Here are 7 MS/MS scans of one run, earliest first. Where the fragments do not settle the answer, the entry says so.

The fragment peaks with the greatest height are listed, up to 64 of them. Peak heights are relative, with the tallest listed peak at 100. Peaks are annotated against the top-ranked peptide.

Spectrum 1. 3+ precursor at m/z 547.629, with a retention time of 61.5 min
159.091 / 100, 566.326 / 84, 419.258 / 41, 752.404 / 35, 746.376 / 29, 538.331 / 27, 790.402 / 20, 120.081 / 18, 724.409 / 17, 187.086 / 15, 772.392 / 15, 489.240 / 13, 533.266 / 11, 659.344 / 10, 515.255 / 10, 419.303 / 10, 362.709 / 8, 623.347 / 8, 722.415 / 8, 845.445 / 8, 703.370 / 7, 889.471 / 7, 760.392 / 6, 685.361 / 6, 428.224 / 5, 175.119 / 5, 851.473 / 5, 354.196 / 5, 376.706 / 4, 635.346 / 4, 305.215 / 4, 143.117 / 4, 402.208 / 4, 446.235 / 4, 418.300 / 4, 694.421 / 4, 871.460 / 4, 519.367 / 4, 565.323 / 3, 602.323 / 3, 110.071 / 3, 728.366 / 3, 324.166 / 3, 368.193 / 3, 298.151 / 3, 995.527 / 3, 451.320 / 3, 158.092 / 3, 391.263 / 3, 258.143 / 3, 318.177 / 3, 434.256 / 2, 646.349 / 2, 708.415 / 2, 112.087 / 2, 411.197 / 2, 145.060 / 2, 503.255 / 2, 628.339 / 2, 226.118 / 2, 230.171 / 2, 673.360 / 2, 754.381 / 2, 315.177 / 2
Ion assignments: 175.12 -> y1, 446.24 -> y4, 533.27 -> y5, 646.35 -> y6, 703.37 -> y7, 790.40 -> y8, 889.47 -> y9, 419.26 -> b1, 566.33 -> b2, 752.40 -> b3, 851.47 -> b4, 995.53 -> b6, 158.09 -> y1-17, 428.22 -> y4-18, 515.26 -> y5-18, 628.34 -> y6-18, 685.36 -> y7-18, 772.39 -> y8-18, 871.46 -> y9-18, 391.26 -> a1, 538.33 -> a2, 724.41 -> a3, 145.06 -> int. SG, 258.14 -> int. SGL, 112.09 -> imm R-17, 120.08 -> imm F, 159.09 -> imm W, 305.22 -> whole tag
First choice: (tmtpro)-NFWVSGLSSTT(-h2o)R
ID confidence: less likely
Could also be: (tmtpro)-NFWVSGLSST(-h2o)TR (less likely); (tmtpro)-NFWVSGLSS(-h2o)TTR (less likely)
The peaks do not settle the modification site.
Observed mass: 1639.865 Da

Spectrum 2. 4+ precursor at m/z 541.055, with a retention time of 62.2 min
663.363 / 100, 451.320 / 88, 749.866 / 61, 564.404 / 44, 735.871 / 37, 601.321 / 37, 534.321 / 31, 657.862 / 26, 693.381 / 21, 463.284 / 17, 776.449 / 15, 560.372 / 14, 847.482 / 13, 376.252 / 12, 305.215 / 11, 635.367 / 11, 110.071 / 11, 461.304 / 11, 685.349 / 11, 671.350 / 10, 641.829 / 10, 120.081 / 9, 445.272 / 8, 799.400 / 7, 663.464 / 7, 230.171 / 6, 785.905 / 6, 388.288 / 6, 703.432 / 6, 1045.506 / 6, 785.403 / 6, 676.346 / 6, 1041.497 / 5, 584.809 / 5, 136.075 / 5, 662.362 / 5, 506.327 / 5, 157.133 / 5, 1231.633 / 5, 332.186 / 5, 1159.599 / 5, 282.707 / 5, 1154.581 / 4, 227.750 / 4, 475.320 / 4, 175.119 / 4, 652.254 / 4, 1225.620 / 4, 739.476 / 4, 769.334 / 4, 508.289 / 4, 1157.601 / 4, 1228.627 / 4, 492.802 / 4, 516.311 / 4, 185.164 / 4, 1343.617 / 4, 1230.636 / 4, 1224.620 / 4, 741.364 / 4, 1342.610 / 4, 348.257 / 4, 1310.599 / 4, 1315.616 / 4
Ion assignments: 451.32 -> y1, 564.40 -> y2, 282.71 -> y2^2, 663.46 -> y3, 601.32 -> y8^2, 657.86 -> y9^2, 693.38 -> y10^2, 376.25 -> b1, 463.28 -> b2, 534.32 -> b3, 663.36 -> b4, 776.45 -> b5, 847.48 -> b6, 445.27 -> b2-18, 516.31 -> b3-18, 348.26 -> a1, 506.33 -> a3, 635.37 -> a4, 305.22 -> whole tag
First choice: (tmtpro)-ASAELALGENSEVLK(tmtpro) with a sodium ion in place of a proton (+21.982 Da) (unlocalised)
ID confidence: highly likely
Observed mass: 2160.191 Da

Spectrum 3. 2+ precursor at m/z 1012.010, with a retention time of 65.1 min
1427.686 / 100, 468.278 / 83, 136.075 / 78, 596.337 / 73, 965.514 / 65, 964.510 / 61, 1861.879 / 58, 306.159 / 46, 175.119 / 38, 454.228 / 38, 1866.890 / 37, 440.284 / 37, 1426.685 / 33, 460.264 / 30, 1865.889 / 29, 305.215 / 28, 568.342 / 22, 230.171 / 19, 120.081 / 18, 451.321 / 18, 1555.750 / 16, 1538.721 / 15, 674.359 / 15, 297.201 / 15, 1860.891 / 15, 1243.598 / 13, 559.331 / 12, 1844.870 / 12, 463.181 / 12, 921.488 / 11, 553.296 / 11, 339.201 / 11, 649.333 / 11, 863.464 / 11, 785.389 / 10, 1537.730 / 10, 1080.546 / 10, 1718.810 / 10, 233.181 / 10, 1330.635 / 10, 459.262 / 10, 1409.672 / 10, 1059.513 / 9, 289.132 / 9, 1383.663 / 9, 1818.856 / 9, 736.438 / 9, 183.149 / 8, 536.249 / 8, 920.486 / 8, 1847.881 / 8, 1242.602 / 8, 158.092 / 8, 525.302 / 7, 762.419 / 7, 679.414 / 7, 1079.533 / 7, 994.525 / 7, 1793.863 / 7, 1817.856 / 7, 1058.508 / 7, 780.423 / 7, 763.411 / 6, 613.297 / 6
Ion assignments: 175.12 -> y1, 306.16 -> y2, 536.25 -> y4, 649.33 -> y5, 762.42 -> y6, 863.46 -> y7, 964.51 -> y8, 1079.53 -> y9, 1242.60 -> y10, 1426.69 -> y12, 468.28 -> b1, 596.34 -> b2, 780.42 -> b4, 1058.51 -> b6, 158.09 -> y1-17, 289.13 -> y2-17, 613.30 -> y10-17^2, 1409.67 -> y12-17, 1537.73 -> y13-17, 440.28 -> a1, 568.34 -> a2, 463.18 -> int. PSYD, 136.08 -> imm Y, 305.22 -> whole tag, 965.51 -> y8+i, 1059.51 -> b6+i, 1243.60 -> y10+i, 1427.69 -> y12+i, 1538.72 -> y13-17+i
First choice: (tmtpro)-YQPSYDTTILTEMR via the M+1 peak
ID confidence: almost certain
Mods: a TMTpro tag on the N-terminus
Molecular formula: C83[13C]7H141N19[15N]2O29S
Calculated monoisotopic mass: 2021.0100 Da
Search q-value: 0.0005
Observed mass: 2022.005 Da (M+1 peak)

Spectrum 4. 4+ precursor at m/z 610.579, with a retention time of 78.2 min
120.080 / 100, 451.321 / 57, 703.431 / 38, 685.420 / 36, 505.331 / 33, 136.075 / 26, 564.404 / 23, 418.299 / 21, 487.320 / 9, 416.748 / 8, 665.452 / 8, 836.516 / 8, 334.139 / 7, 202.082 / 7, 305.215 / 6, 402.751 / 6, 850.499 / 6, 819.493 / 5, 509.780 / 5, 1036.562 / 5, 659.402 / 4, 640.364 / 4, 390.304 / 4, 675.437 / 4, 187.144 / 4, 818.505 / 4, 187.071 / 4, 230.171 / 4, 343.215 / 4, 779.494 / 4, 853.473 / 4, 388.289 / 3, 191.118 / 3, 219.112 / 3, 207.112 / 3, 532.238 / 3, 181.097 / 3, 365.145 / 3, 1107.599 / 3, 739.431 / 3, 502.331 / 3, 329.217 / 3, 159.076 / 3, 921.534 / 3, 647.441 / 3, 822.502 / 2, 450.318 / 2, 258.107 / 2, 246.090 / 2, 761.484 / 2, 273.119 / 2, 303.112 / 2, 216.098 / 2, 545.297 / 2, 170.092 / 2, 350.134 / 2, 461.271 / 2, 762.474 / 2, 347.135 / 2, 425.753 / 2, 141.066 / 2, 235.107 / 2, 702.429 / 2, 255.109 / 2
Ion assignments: 451.32 -> y1, 564.40 -> y2, 665.45 -> y3, 779.49 -> y4, 836.52 -> y5, 418.30 -> b1, 505.33 -> b2, 703.43 -> b4, 850.50 -> b5, 921.53 -> b6, 1036.56 -> b7, 1107.60 -> b8, 647.44 -> y3-18, 761.48 -> y4-18, 762.47 -> y4-17, 818.51 -> y5-18, 819.49 -> y5-17, 487.32 -> b2-18, 685.42 -> b4-18, 390.30 -> a1, 675.44 -> a4, 822.50 -> a5, 159.08 -> int. AD-28, 187.07 -> int. AD, 191.12 -> int. FA-28, 202.08 -> int. SN, 207.11 -> int. AY-28, 216.10 -> int. NT, 219.11 -> int. FA, 235.11 -> int. AY, 246.09 -> int. NM, 255.11 -> int. GNT-18, 258.11 -> int. ADA, 273.12 -> int. GNT, 303.11 -> int. NMG, 334.14 -> int. FAD, 347.14 -> int. YSN-18, 350.13 -> int. DAY, 365.15 -> int. YSN, 532.24 -> int. PTFAD, 120.08 -> imm F, 136.08 -> imm Y, 305.22 -> whole tag
First choice: (tmtpro)-ISPTFADAYSNMGNTLK(tmtpro) via the M+1 peak
ID confidence: almost certain
Mods: a TMTpro tag on the N-terminus and a TMTpro tag on K17
Molecular formula: C96[13C]14H174N22[15N]4O33S
Calculated monoisotopic mass: 2437.2808 Da
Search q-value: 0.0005
Observed mass: 2438.287 Da (M+1 peak)

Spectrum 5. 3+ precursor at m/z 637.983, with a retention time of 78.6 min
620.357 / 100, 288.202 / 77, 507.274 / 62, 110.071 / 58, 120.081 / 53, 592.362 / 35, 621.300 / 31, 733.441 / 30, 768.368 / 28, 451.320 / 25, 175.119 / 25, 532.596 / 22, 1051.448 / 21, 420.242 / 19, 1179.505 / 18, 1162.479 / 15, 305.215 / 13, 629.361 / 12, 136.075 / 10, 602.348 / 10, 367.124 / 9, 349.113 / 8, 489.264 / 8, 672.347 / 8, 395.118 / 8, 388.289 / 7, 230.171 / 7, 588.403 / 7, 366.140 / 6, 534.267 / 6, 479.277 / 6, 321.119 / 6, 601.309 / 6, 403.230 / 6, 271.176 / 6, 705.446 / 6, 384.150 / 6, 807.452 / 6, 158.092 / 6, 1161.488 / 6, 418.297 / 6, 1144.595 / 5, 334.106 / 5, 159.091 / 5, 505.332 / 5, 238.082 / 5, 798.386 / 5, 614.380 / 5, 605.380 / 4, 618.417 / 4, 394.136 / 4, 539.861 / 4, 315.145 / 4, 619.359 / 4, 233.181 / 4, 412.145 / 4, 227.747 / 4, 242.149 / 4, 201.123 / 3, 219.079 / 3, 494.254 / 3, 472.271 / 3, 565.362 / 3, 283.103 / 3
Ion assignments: 175.12 -> y1, 288.20 -> y2, 403.23 -> y3, 534.27 -> y4, 621.30 -> y5, 768.37 -> y6, 1051.45 -> y9, 1179.51 -> y10, 420.24 -> b1, 507.27 -> b2, 620.36 -> b3, 733.44 -> b4, 158.09 -> y1-17, 271.18 -> y2-17, 1161.49 -> y10-18, 1162.48 -> y10-17, 489.26 -> b2-18, 602.35 -> b3-18, 479.28 -> a2, 592.36 -> a3, 705.45 -> a4, 201.12 -> int. SL, 219.08 -> int. SM, 242.15 -> int. LQ, 283.10 -> int. QD(-h2o)G, 334.11 -> int. SMD, 412.15 -> int. QD(-h2o)GE, 120.08 -> imm F, 305.22 -> whole tag
First choice: (tmtpro)-DSLLQD(-h2o)GEFSMDLR
ID confidence: about even
Could also be: (tmtpro)-DSLLQDGE(-h2o)FSMDLR (about even)
The peaks do not settle the modification site.
Observed mass: 1910.927 Da

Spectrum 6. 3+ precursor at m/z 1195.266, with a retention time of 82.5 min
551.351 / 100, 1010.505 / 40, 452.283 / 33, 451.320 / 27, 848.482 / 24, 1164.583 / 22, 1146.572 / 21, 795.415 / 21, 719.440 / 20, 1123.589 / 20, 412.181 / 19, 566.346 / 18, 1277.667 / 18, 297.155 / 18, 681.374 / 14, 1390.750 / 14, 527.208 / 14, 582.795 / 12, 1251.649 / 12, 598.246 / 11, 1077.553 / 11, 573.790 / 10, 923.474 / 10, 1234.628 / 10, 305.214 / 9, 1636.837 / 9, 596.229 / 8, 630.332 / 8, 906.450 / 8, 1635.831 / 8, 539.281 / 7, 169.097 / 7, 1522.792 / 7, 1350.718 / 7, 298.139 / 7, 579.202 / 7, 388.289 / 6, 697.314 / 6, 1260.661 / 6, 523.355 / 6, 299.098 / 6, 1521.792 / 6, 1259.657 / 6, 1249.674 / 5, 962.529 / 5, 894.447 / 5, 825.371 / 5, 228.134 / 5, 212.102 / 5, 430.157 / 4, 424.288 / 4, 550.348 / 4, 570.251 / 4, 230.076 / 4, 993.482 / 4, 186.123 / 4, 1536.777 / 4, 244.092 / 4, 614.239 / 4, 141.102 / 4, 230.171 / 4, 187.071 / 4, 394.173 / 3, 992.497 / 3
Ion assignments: 451.32 -> y1, 566.35 -> y2, 681.37 -> y3, 795.42 -> y4, 923.47 -> y5, 1010.51 -> y6, 1123.59 -> y7, 1251.65 -> y8, 1350.72 -> y9, 1536.78 -> y11, 452.28 -> b1, 551.35 -> b2, 719.44 -> b4, 848.48 -> b5, 962.53 -> b6, 1077.55 -> b7, 1164.58 -> b8, 1277.67 -> b9, 1390.75 -> b10, 1521.79 -> b11, 1635.83 -> b12, 906.45 -> y5-17, 992.50 -> y6-18, 993.48 -> y6-17, 1234.63 -> y8-17, 1146.57 -> b8-18, 1259.66 -> b9-18, 424.29 -> a1, 523.36 -> a2, 1249.67 -> a9, 141.10 -> int. PA-28, 169.10 -> int. PA, 187.07 -> int. GE, 212.10 -> int. NP, 228.13 -> int. VQ, 230.08 -> int. ND, 244.09 -> int. EN, 297.16 -> int. PAQ, 298.14 -> int. PAE, 412.18 -> int. PAEN, 430.16 -> int. AEND, 527.21 -> int. PAEND, 598.25 -> int. PAQDGE, 614.24 -> int. PAENDS, 305.21 -> whole tag, 1260.66 -> b9-18+i, 1522.79 -> b11+i, 1636.84 -> b12+i
First choice: (tmtpro)-FVPAENDSILMNPAQDGEVQLSQNDDK(tmtpro) via the M+1 peak
ID confidence: highly likely
Mods: a TMTpro tag on the N-terminus and a TMTpro tag on K27
Molecular formula: C141[13C]14H246N36[15N]4O54S
Calculated monoisotopic mass: 3581.7805 Da
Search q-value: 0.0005
Observed mass: 3582.776 Da (M+1 peak)

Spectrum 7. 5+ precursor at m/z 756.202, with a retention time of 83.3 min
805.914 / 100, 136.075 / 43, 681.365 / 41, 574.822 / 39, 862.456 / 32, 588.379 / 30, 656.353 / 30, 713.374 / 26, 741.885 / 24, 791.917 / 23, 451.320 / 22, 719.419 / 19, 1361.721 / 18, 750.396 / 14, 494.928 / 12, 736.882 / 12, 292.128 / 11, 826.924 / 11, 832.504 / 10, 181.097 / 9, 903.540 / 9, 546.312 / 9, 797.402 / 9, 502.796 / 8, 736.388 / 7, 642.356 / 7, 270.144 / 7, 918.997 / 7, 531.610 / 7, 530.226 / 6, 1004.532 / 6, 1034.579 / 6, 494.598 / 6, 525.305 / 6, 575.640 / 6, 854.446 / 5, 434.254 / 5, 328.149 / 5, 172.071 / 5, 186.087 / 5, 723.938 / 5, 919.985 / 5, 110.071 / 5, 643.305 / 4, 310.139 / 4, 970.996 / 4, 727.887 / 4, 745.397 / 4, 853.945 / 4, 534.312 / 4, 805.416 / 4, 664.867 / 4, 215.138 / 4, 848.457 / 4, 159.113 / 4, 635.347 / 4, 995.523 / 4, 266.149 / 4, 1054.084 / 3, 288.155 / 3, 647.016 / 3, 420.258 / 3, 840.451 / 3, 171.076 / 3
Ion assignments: 451.32 -> y1, 588.38 -> y2, 719.42 -> y3, 832.50 -> y4, 903.54 -> y5, 1034.58 -> y6, 1361.72 -> y9, 681.37 -> y9^2, 745.40 -> y10^2, 826.92 -> y11^2, 502.80 -> b6^2, 546.31 -> b7^2, 574.82 -> b8^2, 656.35 -> b9^2, 713.37 -> b10^2, 741.89 -> b11^2, 805.91 -> b12^2, 862.46 -> b13^2, 919.00 -> b14^2, 736.39 -> y10-18^2, 736.88 -> y10-17^2, 797.40 -> b12-17^2, 853.95 -> b13-17^2, 1004.53 -> b16-17^2, 172.07 -> int. NG, 186.09 -> int. GQ, 215.14 -> int. LT, 270.14 -> int. TSV-18, 288.16 -> int. TSV, 292.13 -> int. YQ, 310.14 -> int. PTE-18, 328.15 -> int. PTE, 530.23 -> int. PTEMA, 110.07 -> imm H, 136.08 -> imm Y, 854.45 -> b13-17^2+i
First choice: (tmtpro)-RPVSPYSGYNGQLLTSVYQPTEMALMHK(tmtpro) via the M+1 peak
ID confidence: almost certain
Mods: a TMTpro tag on the N-terminus and a TMTpro tag on K28
Molecular formula: C157[13C]14H269N39[15N]4O48S2
Calculated monoisotopic mass: 3774.9723 Da
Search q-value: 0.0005
Observed mass: 3775.974 Da (M+1 peak)

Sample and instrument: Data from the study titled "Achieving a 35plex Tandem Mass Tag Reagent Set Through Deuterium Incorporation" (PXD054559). The sample originates from Homo sapiens. Sample conditions: material: cells. Digestion was done with trypsin. Fragmentation: HCD.